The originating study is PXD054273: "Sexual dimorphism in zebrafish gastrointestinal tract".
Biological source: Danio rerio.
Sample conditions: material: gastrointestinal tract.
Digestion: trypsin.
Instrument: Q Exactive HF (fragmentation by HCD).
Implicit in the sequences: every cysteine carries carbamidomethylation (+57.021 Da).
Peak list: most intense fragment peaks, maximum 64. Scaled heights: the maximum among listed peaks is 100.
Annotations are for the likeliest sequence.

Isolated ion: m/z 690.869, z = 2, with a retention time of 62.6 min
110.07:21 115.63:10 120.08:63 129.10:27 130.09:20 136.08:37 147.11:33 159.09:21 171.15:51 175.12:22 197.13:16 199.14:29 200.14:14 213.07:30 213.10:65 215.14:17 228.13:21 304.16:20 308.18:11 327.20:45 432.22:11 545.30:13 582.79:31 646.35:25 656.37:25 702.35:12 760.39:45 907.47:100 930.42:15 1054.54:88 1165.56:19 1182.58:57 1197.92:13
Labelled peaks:
m/z 120.08: imm(F)
m/z 171.15: a2+
m/z 175.12: y1+
m/z 197.13: internal TL-H2O
m/z 199.14: b2+
m/z 200.14: internal VQ-CO
m/z 215.14: internal TL
m/z 228.13: internal VQ
m/z 304.16: y2+
m/z 327.20: b3+
m/z 432.22: y3+
m/z 545.30: y4+
m/z 582.79: y9-H2O++
m/z 646.35: y5+
m/z 760.39: y6+
m/z 907.47: y7+
m/z 1054.54: y8+
m/z 1165.56: y9-NH3+
m/z 1182.58: y9+
Candidates: {"VVQFFNTLQER": "secure"}
Modifications: none; Matched intensity: 67%; Bonds covered: 9 of 10; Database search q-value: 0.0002; Source protein: RNA cytidine acetyltransferase isoform X1 (nat10, A0AC58HSX0); Protein positions: 904-914; Neutral mass: 1379.723 Da